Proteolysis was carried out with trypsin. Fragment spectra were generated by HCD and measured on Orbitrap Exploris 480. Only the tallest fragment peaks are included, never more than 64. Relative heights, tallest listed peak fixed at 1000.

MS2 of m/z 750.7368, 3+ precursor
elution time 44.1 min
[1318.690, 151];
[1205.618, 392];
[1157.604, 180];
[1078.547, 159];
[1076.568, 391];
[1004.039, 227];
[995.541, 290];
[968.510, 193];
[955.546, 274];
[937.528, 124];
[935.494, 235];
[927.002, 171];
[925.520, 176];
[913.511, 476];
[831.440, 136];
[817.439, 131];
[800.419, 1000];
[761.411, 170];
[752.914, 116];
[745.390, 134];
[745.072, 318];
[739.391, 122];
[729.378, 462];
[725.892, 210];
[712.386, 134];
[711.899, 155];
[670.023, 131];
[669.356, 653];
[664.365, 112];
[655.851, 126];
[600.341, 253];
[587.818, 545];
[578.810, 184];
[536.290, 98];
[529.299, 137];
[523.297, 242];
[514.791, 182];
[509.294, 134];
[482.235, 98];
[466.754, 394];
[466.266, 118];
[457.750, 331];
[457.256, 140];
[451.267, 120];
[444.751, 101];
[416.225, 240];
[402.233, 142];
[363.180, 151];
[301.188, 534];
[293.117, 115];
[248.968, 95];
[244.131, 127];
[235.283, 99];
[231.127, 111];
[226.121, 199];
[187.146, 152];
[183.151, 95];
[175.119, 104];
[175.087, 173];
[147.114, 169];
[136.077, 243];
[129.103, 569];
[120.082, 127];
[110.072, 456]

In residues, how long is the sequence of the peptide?
20 amino acid residues.

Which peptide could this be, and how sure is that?
#1 DKHTVLHTLEYLAEALDGPK 99%

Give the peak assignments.
110.072 imm. H
129.103 y1-H2O
136.077 imm. Y
147.114 y1
226.121 b2-H2O
244.131 b2
293.117 internal EY
301.188 y3
363.180 b3-H2O
416.225 b7++
451.267 internal HTVL
457.256 y9++
457.750 b8-H2O++
466.754 b8++
482.235 b4
514.791 b9-NH3++
523.297 b9++
529.299 y5
578.810 b10-H2O++
587.818 b10++
600.341 y6
669.356 b11++
725.892 b12++
729.378 y7
745.072 parent-NH3+++
761.411 b13++
800.419 y8
831.440 b7
913.511 y9
927.002 y17-NH3++
935.494 y17++
995.541 y18-NH3++
1004.039 y18++
1076.568 y10
1157.604 b10-NH3
1205.618 y11
1318.690 y12

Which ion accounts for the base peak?
What appears at m/z 800.419 is y8, namely the last 8 residues (AEALDGPK), charge 1+.

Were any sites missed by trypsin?
1, on the C-terminal side of K2.

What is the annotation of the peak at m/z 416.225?
The annotation at m/z 416.225 is b7++, which stands for the first 7 residues (DKHTVLH), charge 2+.